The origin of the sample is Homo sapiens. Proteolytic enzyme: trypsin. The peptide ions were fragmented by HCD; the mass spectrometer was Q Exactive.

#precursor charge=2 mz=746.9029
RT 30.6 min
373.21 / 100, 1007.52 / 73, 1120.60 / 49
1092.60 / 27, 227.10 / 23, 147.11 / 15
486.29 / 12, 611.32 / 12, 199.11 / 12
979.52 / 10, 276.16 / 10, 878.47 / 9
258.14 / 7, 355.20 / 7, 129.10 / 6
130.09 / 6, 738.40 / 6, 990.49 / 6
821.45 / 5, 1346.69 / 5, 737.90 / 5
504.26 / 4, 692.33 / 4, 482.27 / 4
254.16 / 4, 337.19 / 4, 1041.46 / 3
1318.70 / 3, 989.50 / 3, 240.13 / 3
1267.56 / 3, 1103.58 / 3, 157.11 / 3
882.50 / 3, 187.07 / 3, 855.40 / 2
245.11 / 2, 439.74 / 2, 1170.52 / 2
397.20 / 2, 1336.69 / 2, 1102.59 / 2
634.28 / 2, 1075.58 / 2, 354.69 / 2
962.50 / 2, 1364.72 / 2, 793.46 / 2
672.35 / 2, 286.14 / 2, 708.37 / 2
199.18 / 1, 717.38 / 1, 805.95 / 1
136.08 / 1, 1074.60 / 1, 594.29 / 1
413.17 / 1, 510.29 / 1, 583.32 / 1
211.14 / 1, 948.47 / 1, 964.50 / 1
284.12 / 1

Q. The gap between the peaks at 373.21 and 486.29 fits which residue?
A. Peak-to-peak difference 113.08; matches leucine or isoleucine (L/I), residue mass 113.08.

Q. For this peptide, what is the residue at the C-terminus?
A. Lysine (K).

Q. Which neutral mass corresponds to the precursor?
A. Mass (neutral) 1491.791 Da, computed as (m/z − 1.00728) × 2.

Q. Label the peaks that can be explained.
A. 147.11 [y(1) +K], 276.16 [y(2) +E], 373.21 [y(3) +P], 486.29 [y(4) +I], 672.35 [y(6) +GE], 882.50 [y(8) +PL], 1336.69 [y(12)], 254.16 [b(2) +RP], 482.27 [b(4) +VE], 611.32 [b(5) +Q[+0.9840]], 708.37 [b(6) +P], 354.69 [b(6)²⁺], 821.45 [b(7) +L], 878.47 [b(8) +G], 439.74 [b(8)²⁺], 1007.52 [b(9) +E], 504.26 [b(9)²⁺], 1120.60 [b(10) +I], 1346.69 [b(12) +PE], 129.10 [y(1)-H2O], 130.09 [y(1)-NH3], 258.14 [y(2)-H2O], 355.20 [y(3)-H2O], 1318.70 [y(12)-H2O], 594.29 [b(5)-NH3], 989.50 [b(9)-H2O], 990.49 [b(9)-NH3], 1102.59 [b(10)-H2O], 1103.58 [b(10)-NH3], 583.32 [a(5)], 793.46 [a(7)], 979.52 [a(9)], 1092.60 [a(10)], 737.90 [p-H2O²⁺], 187.07 [internal GE], 199.11 [internal Q[+0.9840]P-CO], 211.14 [internal PL], 227.10 [internal Q[+0.9840]P], 510.29 [internal PLGEI], 738.40 [p-H2O²⁺ iso1]

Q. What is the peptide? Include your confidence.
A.
1. RPVEQ[+0.9840]PLGEIPEK	0.98

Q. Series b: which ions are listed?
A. b2, b4, b5, b6, b7, b8, b9, b10 and b12.

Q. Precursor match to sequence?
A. Calc. m/z 746.9039, error -1.4 ppm.

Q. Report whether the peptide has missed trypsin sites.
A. No missed sites.